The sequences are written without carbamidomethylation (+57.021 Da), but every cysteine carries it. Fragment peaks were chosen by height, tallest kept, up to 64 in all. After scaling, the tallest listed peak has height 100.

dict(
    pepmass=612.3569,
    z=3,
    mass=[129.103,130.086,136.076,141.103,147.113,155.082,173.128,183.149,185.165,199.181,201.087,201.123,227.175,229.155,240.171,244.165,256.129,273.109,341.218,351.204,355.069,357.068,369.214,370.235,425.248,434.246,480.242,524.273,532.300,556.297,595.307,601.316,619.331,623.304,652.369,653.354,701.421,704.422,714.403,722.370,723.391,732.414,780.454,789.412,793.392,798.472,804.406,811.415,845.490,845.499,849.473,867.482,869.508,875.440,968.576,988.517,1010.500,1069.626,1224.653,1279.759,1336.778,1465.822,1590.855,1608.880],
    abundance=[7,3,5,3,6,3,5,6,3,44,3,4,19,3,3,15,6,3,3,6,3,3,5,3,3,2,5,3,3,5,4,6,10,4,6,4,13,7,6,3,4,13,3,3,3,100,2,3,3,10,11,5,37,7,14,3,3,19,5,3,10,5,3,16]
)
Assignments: 129.103 = y1-H2O, 130.086 = y1-NH3, 147.113 = y1, 155.082 = internal-GP, 173.128 = internal-TV-CO, 199.181 = a2, 201.123 = internal-TV, 227.175 = b2, 273.109 = internal-E[Methyl]E, 369.214 = internal-GPIT, 370.235 = b3, 524.273 = internal-PPETV, 556.297 = b5, 652.369 = internal-PPETVK, 653.354 = b6, 701.421 = y6, 780.454 = y7-H2O, 798.472 = y7, 849.473 = b8-H2O, 867.482 = b8, 869.508 = y8, 968.576 = y9, 1069.626 = y10, 1279.759 = y12, 1336.778 = y13, 1465.822 = y14, 1590.855 = y15-H2O, 1608.880 = y15
Candidate peptides:
  IIE[Methyl]EGPITVAPPETVKK (90%)
Modified residues: methylation on E3
Calculated mass: 1834.0452 Da
Matched intensity: 67%
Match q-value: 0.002
Residues the ladder does not order: P12-K16

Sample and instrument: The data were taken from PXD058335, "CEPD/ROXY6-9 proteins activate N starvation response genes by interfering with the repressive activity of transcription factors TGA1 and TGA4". Species: Arabidopsis thaliana. Experimental condition: strain: Col-0; material: root; treatment: biotin 150 µM, 1 h; extract: streptavidin pull-down of biotinylated proteins. Proteolytic enzyme: trypsin. The experiment used Q Exactive HF as its mass spectrometer. Multiply charged fragments may be listed at their singly charged m/z, since the data were charge-deconvoluted.